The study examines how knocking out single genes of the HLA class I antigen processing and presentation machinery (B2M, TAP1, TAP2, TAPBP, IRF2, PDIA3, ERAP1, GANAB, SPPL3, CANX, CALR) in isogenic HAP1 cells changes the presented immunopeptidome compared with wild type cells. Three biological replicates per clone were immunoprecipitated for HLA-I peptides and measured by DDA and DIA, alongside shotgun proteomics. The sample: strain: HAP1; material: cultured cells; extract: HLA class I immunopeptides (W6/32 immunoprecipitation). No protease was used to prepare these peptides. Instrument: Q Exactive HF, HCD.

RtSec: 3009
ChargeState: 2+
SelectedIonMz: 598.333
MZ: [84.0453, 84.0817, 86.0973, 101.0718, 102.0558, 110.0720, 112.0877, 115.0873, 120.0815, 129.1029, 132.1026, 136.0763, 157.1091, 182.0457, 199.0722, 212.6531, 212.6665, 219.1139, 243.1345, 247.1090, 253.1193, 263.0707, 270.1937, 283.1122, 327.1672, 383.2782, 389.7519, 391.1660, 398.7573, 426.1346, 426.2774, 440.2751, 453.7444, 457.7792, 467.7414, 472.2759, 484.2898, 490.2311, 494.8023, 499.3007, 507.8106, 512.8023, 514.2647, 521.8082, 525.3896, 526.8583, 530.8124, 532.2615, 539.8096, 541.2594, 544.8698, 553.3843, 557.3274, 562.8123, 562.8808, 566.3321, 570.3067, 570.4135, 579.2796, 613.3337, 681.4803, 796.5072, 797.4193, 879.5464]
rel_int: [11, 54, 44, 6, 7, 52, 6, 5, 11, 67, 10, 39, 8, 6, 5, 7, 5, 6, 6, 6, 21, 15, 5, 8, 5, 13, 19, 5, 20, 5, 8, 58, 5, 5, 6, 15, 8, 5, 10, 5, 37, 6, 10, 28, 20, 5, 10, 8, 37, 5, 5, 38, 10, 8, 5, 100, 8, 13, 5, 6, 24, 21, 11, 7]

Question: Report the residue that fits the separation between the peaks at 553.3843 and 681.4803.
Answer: A difference of 128.0960 is observed; it matches lysine (K), residue mass 128.0950.

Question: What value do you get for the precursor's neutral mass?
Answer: Take the m/z, subtract 1.00728, multiply what remains by 2, and you get 1194.651 Da.

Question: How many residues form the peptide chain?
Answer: Length: 10 residues.

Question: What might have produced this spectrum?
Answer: RLIGIKDM[+15.9949]YA (high)

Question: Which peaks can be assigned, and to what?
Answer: 566.3321 (p-CH4SO++) | 84.0817 (K-NH3 immonium) | 86.0973 (L/I immonium) | 136.0763 (Y immonium) | 553.3843 (b5) | 681.4803 (b6) | 253.1193 (y2) | 796.5072 (b7) | 398.7573 (b7++) | 525.3896 (a5) | 389.7519 (b7-H2O++) | 472.2759 (b8++) | 383.2782 (b3) | 879.5464 (b8-CH4SO) | 112.0877 (R-NH3 immonium) | 270.1937 (b2) | 391.1660 (int KDM[+15.9949]) | 579.2796 (y5-CH4SO) | 426.1346 (int DM[+15.9949]Y)

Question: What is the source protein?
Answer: Small ribosomal subunit protein uS5m (MRPS5, P82675), residues 325 to 334.